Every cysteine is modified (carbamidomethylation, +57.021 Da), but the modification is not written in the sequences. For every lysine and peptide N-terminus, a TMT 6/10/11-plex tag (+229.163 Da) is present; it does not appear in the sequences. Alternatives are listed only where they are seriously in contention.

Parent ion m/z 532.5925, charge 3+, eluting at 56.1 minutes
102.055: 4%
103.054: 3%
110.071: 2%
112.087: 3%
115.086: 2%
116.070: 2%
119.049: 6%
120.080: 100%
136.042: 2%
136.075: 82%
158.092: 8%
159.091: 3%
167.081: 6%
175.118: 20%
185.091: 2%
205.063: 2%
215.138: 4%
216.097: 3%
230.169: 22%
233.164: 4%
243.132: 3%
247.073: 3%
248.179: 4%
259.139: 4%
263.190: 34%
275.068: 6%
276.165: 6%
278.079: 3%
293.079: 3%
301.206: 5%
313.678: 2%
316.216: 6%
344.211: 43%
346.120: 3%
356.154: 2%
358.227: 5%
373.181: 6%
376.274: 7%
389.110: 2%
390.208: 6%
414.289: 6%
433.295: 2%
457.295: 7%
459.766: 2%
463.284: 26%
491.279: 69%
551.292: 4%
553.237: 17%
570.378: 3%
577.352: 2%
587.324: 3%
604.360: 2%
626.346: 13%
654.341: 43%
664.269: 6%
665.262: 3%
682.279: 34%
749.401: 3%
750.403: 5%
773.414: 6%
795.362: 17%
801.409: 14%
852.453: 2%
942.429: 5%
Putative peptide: NFYFLEM(diox)NTR (90%)
PTMs: dioxidation on M7 | Elemental formula: C69[13C]4H107N16[15N]O21S | Calculated mass: 1594.7653 Da | Cleavages seen: 9 of 9 | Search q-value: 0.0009 | Source protein: Propionyl-CoA carboxylase alpha chain, mitochondrial (Pcca, Q91ZA3) | Position in protein: 340-349 | Organism: Mus musculus | Neutral mass: 1594.756 Da
Peak labels: 175.118 -> y1, 276.165 -> y2, 390.208 -> y3, 553.237 -> y4, 682.279 -> y5, 795.362 -> y6, 942.429 -> y7, 344.211 -> b1, 491.279 -> b2, 654.341 -> b3, 801.409 -> b4, 158.092 -> y1-NH3, 259.139 -> y2-NH3, 373.181 -> y3-NH3, 664.269 -> y5-H2O, 316.216 -> a1, 463.284 -> a2, 626.346 -> a3, 773.414 -> a4, 215.138 -> internal-LE-CO, 216.097 -> internal-NT, 243.132 -> internal-LE, 275.068 -> internal-EM(diox)-H2O, 278.079 -> internal-M(diox)N, 293.079 -> internal-EM(diox), 102.055 -> imm(E), 112.087 -> imm(R-NH3), 120.080 -> imm(F), 136.075 -> imm(Y), 230.169 -> cleaved tag

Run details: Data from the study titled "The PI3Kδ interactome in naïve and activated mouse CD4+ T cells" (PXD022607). Sample from Mus musculus. Conditions of this sample: material: CD4+ T cell blasts; extract: streptavidin affinity purification; mixed: p110δ-AviTag vs control pull-down, unstimulated vs TCR-stimulated. Proteins were digested with trypsin. The instrument was Q Exactive Plus, and the fragmentation method was HCD.